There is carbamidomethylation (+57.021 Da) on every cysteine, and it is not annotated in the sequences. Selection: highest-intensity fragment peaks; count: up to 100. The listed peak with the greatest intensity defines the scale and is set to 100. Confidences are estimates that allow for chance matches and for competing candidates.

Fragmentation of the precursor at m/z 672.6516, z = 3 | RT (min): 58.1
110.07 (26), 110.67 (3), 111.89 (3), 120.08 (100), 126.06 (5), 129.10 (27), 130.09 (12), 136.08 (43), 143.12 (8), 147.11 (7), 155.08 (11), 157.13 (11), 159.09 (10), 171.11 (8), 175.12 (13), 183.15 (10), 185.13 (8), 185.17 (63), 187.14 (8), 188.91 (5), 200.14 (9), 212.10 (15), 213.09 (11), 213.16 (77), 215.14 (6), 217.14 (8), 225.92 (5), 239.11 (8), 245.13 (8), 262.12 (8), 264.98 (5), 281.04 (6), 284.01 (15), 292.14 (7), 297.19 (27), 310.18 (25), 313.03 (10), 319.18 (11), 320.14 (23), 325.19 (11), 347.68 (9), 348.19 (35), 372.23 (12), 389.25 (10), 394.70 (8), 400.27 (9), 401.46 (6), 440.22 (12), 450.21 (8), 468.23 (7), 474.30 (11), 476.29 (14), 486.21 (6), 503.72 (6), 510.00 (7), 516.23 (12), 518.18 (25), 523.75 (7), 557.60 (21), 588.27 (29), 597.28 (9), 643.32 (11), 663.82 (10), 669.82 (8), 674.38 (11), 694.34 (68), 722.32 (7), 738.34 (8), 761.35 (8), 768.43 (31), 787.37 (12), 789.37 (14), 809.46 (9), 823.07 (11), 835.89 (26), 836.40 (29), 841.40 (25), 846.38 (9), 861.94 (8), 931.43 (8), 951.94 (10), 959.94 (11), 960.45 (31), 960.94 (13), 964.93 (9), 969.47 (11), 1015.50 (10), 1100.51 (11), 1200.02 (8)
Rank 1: PGGIDTHTHMQFPFMGSR (prob. 0.99)
Modifications: none | Elemental formula: C88H130N26O25S2 | Precursor error: +9.3 ppm | Intensity explained: 33% | From protein: Dihydropyrimidinase (DPYS, Q14117) | Location: 61-78 | Protein's organism: Homo sapiens | Measured neutral mass: 2014.933 Da | Stretches of unproven order: T8-H9, G16-S17
Annotation: [(110.07, "immonium H"), (120.08, "immonium F"), (155.08, "b2"), (175.12, "y1"), (212.10, "b3"), (297.19, "a4"), (319.18, "y3"), (325.19, "b4"), (347.68, "y6^2"), (440.22, "b5"), (450.21, "y4"), (588.27, "b11^2"), (597.28, "y5"), (669.82, "y11^2"), (694.34, "y6"), (738.34, "y12^2"), (761.35, "b8-H2O"), (841.40, "y7"), (846.38, "y14^2"), (931.43, "y16^2"), (959.94, "y17^2"), (969.47, "y8"), (1100.51, "y9")]

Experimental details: This sample is of Homo sapiens origin. Dissociation method: HCD.